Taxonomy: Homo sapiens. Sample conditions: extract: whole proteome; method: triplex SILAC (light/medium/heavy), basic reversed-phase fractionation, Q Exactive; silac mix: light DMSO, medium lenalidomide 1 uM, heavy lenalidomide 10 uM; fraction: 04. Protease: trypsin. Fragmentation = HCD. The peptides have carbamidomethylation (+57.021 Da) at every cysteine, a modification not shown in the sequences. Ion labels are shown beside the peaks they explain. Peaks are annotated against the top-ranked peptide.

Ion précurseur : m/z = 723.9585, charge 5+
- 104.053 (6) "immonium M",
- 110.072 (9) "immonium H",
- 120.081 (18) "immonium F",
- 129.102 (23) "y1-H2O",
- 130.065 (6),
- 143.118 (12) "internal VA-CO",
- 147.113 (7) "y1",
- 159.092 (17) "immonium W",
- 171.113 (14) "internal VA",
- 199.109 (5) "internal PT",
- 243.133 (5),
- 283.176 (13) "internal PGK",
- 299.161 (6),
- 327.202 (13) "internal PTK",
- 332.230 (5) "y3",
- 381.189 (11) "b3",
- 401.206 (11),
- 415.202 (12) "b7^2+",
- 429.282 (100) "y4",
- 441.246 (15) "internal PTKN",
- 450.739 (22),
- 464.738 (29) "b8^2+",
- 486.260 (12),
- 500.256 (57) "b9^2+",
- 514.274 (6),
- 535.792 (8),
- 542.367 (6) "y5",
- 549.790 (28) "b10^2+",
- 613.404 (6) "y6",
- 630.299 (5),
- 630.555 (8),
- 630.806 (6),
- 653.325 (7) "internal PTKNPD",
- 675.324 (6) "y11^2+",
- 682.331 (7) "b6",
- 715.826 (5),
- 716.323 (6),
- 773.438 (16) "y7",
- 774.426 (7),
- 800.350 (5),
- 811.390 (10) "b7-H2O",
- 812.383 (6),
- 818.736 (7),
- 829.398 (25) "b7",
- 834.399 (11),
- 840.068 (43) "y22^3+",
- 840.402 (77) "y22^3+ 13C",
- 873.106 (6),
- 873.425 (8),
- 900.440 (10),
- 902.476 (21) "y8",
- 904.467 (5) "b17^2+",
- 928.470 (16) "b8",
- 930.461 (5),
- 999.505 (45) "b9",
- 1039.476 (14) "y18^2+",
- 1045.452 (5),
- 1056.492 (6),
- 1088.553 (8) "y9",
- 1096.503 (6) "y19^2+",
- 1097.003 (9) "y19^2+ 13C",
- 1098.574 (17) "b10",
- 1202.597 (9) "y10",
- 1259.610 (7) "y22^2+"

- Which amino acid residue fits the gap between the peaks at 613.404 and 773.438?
  Here the gap is 160.034, a match for cysteine (C) with carbamidomethylation with its residue mass of 160.031.

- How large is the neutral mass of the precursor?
  M = (m/z − 1.00728) × 5 = 3614.756 Da.

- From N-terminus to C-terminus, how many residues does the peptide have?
  Residue count: 32.

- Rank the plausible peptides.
  KDHPFGFVAVPTKNPDGTMNLM(+15.99)NWECAIPGKK
Probability correct: 0.85
Competing matches: KDHPFGFVAVPTKNPDGTM(+15.99)NLMNWECAIPGKK (0.15)

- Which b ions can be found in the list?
  b3, b6, b7, b8, b9, b10 and b17.

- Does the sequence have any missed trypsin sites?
  The missed-cleavage count is 3, with no cut after K1, K13 and K31.

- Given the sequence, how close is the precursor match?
  m/z (calc) = 723.9567; error = +2.4 ppm.

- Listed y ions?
  y1, y3, y4, y5, y6, y7, y8, y9, y10, y11, y18, y19 and y22.